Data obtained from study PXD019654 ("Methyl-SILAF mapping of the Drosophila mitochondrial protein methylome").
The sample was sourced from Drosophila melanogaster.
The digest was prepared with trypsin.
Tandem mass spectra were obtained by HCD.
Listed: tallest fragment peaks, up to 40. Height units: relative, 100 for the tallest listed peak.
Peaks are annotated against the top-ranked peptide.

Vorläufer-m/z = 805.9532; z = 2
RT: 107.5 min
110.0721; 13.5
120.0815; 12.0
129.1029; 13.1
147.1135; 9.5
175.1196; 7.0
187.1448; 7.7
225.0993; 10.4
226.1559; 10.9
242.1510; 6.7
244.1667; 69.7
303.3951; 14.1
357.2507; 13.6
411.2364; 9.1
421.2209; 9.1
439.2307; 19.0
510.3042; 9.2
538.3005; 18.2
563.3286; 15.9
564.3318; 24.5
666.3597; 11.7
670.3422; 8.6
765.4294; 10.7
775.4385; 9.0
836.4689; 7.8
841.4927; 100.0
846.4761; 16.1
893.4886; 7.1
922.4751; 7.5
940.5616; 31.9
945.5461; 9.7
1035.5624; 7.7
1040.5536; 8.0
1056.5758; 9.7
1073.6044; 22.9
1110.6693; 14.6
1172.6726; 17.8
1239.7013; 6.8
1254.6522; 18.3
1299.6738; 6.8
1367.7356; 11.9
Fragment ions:
110.0721	immonium H
120.0815	immonium F
129.1029	y1-H2O
147.1135	y1
187.1448	a2
225.0993	internal SH
226.1559	y2-H2O
244.1667	y2
357.2507	y3
411.2364	a4
421.2209	b4-H2O
439.2307	b4
510.3042	a5
538.3005	b5
666.3597	b6
765.4294	b7
775.4385	y7
836.4689	b8
846.4761	y8
893.4886	b9
945.5461	y9
1040.5536	b10
1056.5758	y10-NH3
1073.6044	y10
1172.6726	y11
1254.6522	b12
1367.7356	b13
Matches:
- TLSHVQVAGFVDLPK (99%)
Modifications: none
Mass error: +5.6 ppm
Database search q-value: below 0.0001
Observed mass: 1609.892 Da
Residues the ladder does not order: T1-H4, V11-D12